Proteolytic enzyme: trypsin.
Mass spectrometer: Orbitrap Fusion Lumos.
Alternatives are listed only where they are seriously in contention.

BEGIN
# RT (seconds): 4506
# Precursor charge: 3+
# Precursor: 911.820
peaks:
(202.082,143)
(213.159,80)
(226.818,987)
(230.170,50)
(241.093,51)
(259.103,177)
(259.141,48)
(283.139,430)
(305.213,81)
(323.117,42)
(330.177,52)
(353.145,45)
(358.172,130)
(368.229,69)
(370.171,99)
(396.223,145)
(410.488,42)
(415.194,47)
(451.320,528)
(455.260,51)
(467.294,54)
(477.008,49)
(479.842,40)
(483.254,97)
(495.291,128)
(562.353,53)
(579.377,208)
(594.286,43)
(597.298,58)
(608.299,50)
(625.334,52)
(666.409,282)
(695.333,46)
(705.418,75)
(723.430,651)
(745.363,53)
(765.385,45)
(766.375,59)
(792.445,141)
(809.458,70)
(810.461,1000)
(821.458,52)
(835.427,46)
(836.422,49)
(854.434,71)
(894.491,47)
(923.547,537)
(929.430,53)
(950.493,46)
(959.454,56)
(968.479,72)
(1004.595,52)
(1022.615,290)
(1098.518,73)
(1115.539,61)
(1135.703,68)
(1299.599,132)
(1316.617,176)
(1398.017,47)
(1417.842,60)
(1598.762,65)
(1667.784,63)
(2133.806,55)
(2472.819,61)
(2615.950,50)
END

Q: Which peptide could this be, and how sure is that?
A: NSGVGPLSAANFNSPGQIVISGSQK[TMTpro], probability 99%

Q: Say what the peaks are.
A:
| m/z | ion |
|---|---|
| 451.320 | y1+ |
| 579.377 | y2+ |
| 666.409 | y3+ |
| 723.430 | y4+ |
| 810.461 | y5+ |
| 923.547 | y6+ |
| 1022.615 | y7+ |
| 1135.703 | y8+ |
| 1417.842 | y11+ |
| 202.082 | b2+ |
| 259.103 | b3+ |
| 358.172 | b4+ |
| 415.194 | b5+ |
| 625.334 | b7+ |
| 854.434 | b10+ |
| 968.479 | b11+ |
| 1115.539 | b12+ |
| 1316.617 | b14+ |
| 1598.762 | b17+ |
| 562.353 | y2-NH3+ |
| 705.418 | y4-H2O+ |
| 792.445 | y5-H2O+ |
| 1004.595 | y7-H2O+ |
| 241.093 | b3-H2O+ |
| 608.299 | b7-NH3+ |
| 695.333 | b8-NH3+ |
| 765.385 | b9-H2O+ |
| 766.375 | b9-NH3+ |
| 836.422 | b10-H2O+ |
| 1098.518 | b12-NH3+ |
| 1299.599 | b14-NH3+ |
| 330.177 | a4+ |
| 213.159 | internal-IV |
| 283.139 | internal-PGQ |
| 370.171 | internal-SPGQ |
| 396.223 | internal-PGQI |
| 495.291 | internal-PGQIV |
| 305.213 | tag ion |

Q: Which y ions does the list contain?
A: y1, y2, y3, y4, y5, y6, y7, y8 and y11.

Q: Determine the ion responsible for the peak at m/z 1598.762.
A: The annotation at m/z 1598.762 is b17+, which stands for the first 17 residues (NSGVGPLSAANFNSPGQ), charge 1+.